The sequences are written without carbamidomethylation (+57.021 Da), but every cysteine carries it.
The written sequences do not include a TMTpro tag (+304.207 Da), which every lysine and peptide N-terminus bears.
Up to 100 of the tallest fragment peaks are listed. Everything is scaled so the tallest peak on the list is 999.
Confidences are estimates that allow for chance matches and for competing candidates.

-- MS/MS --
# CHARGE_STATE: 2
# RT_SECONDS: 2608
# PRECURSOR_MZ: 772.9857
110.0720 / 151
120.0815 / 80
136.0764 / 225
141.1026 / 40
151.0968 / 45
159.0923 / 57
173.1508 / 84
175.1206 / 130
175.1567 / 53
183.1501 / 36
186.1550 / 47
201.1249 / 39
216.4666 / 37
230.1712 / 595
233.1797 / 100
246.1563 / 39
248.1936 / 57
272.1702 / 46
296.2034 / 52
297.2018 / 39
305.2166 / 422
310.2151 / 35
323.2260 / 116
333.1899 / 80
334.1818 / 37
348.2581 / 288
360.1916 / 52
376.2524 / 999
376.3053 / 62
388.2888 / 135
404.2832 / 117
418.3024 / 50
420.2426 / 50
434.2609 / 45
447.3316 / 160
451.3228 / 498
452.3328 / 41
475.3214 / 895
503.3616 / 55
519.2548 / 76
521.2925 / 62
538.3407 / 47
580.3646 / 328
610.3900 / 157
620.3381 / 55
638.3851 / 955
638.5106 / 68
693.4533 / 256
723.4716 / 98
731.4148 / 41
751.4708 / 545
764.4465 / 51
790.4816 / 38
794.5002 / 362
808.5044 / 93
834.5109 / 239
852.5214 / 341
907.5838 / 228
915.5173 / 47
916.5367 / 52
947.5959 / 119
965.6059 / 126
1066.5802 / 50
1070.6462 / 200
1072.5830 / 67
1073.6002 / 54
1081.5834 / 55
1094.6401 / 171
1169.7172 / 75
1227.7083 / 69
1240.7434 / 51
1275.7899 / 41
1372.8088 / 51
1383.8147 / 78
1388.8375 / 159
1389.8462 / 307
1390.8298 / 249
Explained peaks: 376.25 = b1+, 638.39 = b3+, 475.32 = b2+, 751.47 = b4+, 451.32 = y1+, 305.22 = cleaved tag, 794.50 = y4+, 852.52 = b5+, 580.36 = y2+, 348.26 = a1+, 693.45 = y3+, 834.51 = b5-H2O+, 907.58 = y5+, 136.08 = Imm-Y, 1070.65 = y6+, 1094.64 = b7+, 447.33 = a2+, 610.39 = a3+, 965.61 = b6+, 947.60 = b6-H2O+, 723.47 = a4+, 1169.72 = y7+
Possible peptides: {"AVYLTLEK": "99%"}
PTMs: only the fixed ones
Matched intensity: 63%
Bonds covered: 7 of 7
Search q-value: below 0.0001
Source protein: Alpha-tocopherol transfer protein-like (Ttpal, Q9D3D0)
Position in protein: 165-172
Measured neutral mass: 1543.957 Da
Residues the ladder does not order: none
Likely interfering peptide: VVSSSIVDKYIGESAR, charge 3, m/z 773.45; its peaks: 175.12 = y1+, 246.16 = y2+, 333.19 = y3+, 519.25 = y5+, 764.45 = b5+, 1227.71 = y8+

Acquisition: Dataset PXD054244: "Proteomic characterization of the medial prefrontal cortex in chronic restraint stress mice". Species of origin: Mus musculus. Conditions of this sample: material: medial prefrontal cortex. Protease used: trypsin. Analysis was carried out on Orbitrap Fusion Lumos.